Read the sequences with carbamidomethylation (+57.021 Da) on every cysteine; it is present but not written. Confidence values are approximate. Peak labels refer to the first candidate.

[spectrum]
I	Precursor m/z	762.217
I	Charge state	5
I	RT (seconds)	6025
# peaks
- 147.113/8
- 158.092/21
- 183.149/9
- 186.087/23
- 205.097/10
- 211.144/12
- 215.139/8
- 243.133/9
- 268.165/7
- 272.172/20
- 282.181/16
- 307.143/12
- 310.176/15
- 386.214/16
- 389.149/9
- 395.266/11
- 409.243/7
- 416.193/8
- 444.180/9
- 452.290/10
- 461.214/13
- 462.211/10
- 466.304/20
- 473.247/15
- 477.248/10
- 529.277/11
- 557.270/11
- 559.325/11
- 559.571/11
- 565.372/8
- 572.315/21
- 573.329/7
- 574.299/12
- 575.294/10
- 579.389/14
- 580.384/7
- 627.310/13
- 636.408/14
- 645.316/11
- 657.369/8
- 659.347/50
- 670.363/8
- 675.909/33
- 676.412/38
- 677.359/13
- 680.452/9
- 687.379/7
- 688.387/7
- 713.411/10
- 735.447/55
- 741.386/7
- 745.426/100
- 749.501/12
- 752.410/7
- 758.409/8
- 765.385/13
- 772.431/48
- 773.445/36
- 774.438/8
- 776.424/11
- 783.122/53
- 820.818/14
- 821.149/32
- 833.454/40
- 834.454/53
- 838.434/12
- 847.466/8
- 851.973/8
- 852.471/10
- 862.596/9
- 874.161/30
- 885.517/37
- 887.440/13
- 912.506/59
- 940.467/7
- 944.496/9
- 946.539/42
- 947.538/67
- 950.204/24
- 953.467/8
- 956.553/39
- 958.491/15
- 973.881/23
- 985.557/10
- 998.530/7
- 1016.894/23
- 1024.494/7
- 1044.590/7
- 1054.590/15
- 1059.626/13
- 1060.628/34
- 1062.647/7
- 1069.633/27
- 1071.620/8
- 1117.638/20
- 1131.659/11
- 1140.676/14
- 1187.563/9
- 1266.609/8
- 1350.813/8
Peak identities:
m/z 147.113: y1
m/z 310.176: y2
m/z 409.243: y3
m/z 1131.659: y9
m/z 735.447: y12^2
m/z 1117.638: y19^2
m/z 745.426: y19^3
m/z 783.122: y20^3
m/z 820.818: y21^3
m/z 874.161: y22^3
m/z 912.506: y23^3
m/z 950.204: y24^3
m/z 973.881: y25^3
m/z 1016.894: y26^3
m/z 1054.590: y27^3
m/z 186.087: b2
m/z 645.316: b7
m/z 758.409: b8
m/z 887.440: b9
m/z 958.491: b10
m/z 944.496: b26^3
m/z 627.310: b7-H2O
m/z 741.386: b8-NH3
m/z 940.467: b10-H2O
m/z 158.092: a2
m/z 389.149: internal LDC
m/z 452.290: internal LPLQ
m/z 821.149: y21^3+i
Top hit: NASGTTLLEALDCILPPTRPTDKPLRLPLQDVYK selected as M+1 (confidence 0.90)
Molecular formula: C169H281N45O52S
Calculated monoisotopic mass: 3805.0448 Da
Measured neutral mass: 3806.049 Da (M+1 peak)

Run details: The biological source of the sample is Homo sapiens. Conditions of this sample: strain: NB4; material: cells; medium: RPMI-1640; method: label-free nanoLC-MS/MS, Q Exactive, Top10 HCD. Fragmentation method: HCD.